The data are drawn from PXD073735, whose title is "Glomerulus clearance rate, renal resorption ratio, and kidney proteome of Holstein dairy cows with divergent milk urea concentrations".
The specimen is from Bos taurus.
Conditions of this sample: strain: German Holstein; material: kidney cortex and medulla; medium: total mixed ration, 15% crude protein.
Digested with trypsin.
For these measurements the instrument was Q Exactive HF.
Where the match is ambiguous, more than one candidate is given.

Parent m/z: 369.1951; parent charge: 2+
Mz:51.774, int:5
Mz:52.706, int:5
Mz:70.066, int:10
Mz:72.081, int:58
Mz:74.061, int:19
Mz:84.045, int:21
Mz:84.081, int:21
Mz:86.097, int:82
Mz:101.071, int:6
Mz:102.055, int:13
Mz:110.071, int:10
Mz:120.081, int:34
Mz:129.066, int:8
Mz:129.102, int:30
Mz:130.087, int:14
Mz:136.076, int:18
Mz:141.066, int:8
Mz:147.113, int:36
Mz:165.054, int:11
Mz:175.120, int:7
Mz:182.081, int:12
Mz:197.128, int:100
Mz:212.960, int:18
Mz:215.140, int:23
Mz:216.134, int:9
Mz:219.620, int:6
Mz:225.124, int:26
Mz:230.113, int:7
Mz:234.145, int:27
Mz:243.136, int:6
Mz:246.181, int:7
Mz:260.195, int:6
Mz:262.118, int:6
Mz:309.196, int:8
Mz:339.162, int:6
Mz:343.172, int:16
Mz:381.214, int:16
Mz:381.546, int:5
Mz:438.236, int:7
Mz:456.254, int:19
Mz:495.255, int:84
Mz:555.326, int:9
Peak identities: 495.255: y5+ | 86.097: L/I immonium | 147.113: y1+ | 120.081: F immonium | 129.102: y1-H2O+ | 234.145: y2+ | 225.124: b2-H2O+ | 215.140: a2+ | 84.081: K-NH3 immonium | 84.045: E-H2O immonium | 381.214: y3+ | 130.087: y1-NH3+ | 102.055: a1+ | 216.134: y2-H2O+ | 438.236: y4+ | 339.162: b4-H2O+ | 243.136: b2+ | 262.118: int. GGF | 219.620: y4++
Best match: ELGGFSK
Reliability: confident
Chemical formula: C33H52N8O11; Bonds covered: 5 of 6; Source protein: Translocator protein (TSPO, P30535); Observed mass: 736.376 Da; Order not fixed by the main ion series: E1-L2